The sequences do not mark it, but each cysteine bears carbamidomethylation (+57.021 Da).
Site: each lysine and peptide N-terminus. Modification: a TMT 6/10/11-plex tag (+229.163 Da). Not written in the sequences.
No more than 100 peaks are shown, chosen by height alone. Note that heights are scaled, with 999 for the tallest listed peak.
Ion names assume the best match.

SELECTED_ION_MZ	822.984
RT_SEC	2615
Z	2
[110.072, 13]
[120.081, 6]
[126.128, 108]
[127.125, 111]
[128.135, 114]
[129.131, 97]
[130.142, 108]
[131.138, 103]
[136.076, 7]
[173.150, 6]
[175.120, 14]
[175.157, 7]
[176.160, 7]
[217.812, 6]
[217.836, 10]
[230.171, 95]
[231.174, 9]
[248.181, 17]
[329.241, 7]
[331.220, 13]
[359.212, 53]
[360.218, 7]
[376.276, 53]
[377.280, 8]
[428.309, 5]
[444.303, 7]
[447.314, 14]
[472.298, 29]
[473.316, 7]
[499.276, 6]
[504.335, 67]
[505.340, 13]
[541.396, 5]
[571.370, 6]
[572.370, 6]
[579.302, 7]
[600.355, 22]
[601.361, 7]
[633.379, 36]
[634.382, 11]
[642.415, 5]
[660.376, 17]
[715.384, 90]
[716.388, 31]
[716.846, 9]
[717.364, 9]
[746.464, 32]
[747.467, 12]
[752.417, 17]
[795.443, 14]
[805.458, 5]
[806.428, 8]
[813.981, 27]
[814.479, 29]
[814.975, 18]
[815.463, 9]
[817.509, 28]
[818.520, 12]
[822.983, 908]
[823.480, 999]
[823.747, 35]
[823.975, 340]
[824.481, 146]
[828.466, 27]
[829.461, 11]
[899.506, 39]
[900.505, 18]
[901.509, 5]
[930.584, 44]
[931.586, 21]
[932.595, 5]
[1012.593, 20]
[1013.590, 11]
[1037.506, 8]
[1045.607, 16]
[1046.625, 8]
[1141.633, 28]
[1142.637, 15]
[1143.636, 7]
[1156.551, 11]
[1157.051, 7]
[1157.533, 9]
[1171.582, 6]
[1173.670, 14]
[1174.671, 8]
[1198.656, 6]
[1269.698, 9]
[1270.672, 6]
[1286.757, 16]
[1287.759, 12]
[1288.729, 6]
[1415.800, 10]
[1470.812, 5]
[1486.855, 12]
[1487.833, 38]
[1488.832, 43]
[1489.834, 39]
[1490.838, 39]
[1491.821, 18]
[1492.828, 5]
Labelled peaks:
- 376.276: y1 +K
- 447.314: y2 +A
- 504.335: y3 +G
- 633.379: y4 +Q[Deamidated]
- 746.464: y5 +L
- 930.584: y7 +LA
- 1045.607: y8 +D
- 1173.670: y9 +Q
- 1286.757: y10 +L
- 359.212: b1 +E
- 472.298: b2 +L
- 600.355: b3 +Q
- 715.384: b4 +D
- 828.466: b5 +L
- 899.506: b6 +A
- 1012.593: b7 +L
- 1141.633: b8 +Q[Deamidated]
- 1198.656: b9 +G
- 1269.698: b10 +A
- 331.220: a1
- 444.303: a2
- 813.981: precursor-H2O++
- 822.983: precursor++
- 230.171: cleaved tag
- 126.128: reporter
- 127.125: reporter
- 128.135: reporter
- 129.131: reporter
- 130.142: reporter
- 131.138: reporter
- 231.174: cleaved tag M+1
- 360.218: b1 M+1
- 377.280: y1 M+1
- 505.340: y3 M+1
- 601.361: b3 M+1
- 634.382: y4 M+1
- 716.388: b4 M+1
- 747.467: y5 M+1
- 814.479: precursor-H2O++ M+1
- 814.975: precursor-H2O++ M+2
- 823.480: precursor++ M+1
- 900.505: b6 M+1
- 901.509: b6 M+2
- 931.586: y7 M+1
- 932.595: y7 M+2
- 1013.590: b7 M+1
- 1142.637: b8 M+1
- 1143.636: b8 M+2
- 1174.671: y9 M+1
- 1287.759: y10 M+1
Peptide: ELQDLALQ[Deamidated]GAK (prob. 99%)
Share of listed intensity explained: 77% | Backbone bonds with an ion: 10 of 10 | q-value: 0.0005 | Species: Rattus norvegicus | Stretches of unproven order: none

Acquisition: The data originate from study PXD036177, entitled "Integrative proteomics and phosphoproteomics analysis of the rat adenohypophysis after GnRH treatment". The biological material was derived from Rattus norvegicus. Conditions of this sample: material: adenohypophysis; multiplexed conditions: negative control and GnRH (gonadorelin) treated. Proteins were proteolysed with trypsin. Mass spectrometer Q Exactive HF, fragmentation HCD.